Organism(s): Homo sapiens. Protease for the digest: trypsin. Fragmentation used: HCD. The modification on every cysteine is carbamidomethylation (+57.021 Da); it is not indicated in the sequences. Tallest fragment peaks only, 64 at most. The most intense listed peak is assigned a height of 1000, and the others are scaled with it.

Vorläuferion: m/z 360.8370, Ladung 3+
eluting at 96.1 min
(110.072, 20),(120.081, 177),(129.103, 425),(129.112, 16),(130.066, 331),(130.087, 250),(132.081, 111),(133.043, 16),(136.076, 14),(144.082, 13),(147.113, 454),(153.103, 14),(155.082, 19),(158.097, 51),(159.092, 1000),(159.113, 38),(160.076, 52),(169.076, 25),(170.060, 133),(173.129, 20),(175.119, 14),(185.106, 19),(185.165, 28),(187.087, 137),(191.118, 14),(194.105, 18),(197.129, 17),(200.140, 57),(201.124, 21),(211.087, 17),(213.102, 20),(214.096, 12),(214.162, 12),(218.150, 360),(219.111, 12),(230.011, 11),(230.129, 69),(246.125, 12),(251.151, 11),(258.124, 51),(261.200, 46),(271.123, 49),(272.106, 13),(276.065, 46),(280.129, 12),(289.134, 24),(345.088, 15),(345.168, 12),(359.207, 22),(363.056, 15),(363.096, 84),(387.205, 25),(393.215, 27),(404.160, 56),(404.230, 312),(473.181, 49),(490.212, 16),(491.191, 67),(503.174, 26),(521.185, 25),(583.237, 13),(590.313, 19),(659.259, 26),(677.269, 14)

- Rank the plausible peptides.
  KCDSWWAK
Probability correct: 99%

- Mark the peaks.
  Imm-W 159.092, y1+ 147.113, y1-H2O+ 129.103, y2+ 218.150, y3+ 404.230, y1-NH3+ 130.087, int(CDS) 363.096, int(WA-CO) 230.129, b4+ 491.191, y2-H2O+ 200.140, b3+ 404.160, int(WA) 258.124, b4-H2O+ 473.181, b2-H2O+ 271.123, int(CD) 276.065, b5-H2O+ 659.259, y3-NH3+ 387.205, b2+ 289.134, y2-NH3+ 201.124, y4+ 590.313, y3-NH3++ 194.105, Imm-C(cam) 133.043, int(CDS-H2O) 345.088, b5+ 677.269, b2-NH3+ 272.106

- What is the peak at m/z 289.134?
  m/z 289.134 is identified as b2+, representing the first 2 residues (KC), charge 1+.

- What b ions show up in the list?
  b2, b3, b4 and b5.

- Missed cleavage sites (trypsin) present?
  1 altogether: after K1.